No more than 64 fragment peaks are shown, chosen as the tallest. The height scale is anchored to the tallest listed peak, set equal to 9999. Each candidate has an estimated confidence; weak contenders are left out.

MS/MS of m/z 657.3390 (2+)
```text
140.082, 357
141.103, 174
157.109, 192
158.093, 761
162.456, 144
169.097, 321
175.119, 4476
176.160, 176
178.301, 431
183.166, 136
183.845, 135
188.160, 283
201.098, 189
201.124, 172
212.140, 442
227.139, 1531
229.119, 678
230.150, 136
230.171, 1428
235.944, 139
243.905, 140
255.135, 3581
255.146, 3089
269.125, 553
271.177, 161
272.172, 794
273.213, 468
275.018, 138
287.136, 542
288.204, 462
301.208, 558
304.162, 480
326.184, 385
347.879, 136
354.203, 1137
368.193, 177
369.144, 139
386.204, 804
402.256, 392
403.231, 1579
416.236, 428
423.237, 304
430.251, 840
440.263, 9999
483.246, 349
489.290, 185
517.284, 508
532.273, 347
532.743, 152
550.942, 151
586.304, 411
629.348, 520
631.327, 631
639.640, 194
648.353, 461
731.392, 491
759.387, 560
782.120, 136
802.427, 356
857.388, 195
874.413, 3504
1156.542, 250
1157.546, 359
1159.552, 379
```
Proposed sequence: (tmt)-AESNQDPAPR
Match confidence: 99%
Precursor mass error: +4.6 ppm | Share of listed intensity explained: 61% | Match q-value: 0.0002 | Species: Mus musculus | Measured neutral mass: 1312.663 Da | Stretches of unproven order: P7-A8
Labelled peaks:
m/z 440.263: y4
m/z 175.119: y1
m/z 874.413: b6
m/z 255.146: y2-NH3
m/z 230.171: whole tag
m/z 430.251: b2
m/z 272.172: y2
m/z 158.093: y1-NH3
m/z 631.327: b4
m/z 759.387: b5
m/z 301.208: b1
m/z 517.284: b3
m/z 731.392: a5
m/z 273.213: a1
m/z 402.256: a2
m/z 326.184: y3-NH3
m/z 169.097: PA internal
m/z 423.237: y4-NH3
m/z 857.388: b6-NH3
m/z 157.109: y1-H2O
m/z 489.290: a3
m/z 141.103: PA-CO internal

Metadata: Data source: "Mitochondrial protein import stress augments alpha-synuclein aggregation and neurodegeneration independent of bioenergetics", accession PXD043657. Sampled organism(s): Mus musculus. Sample conditions: material: spinal cord, Triton X-100 insoluble fraction; extract: 0.5% Triton X-100 insoluble fraction. Protein digestion was performed with trypsin. Acquisition instrument: Orbitrap Fusion Lumos.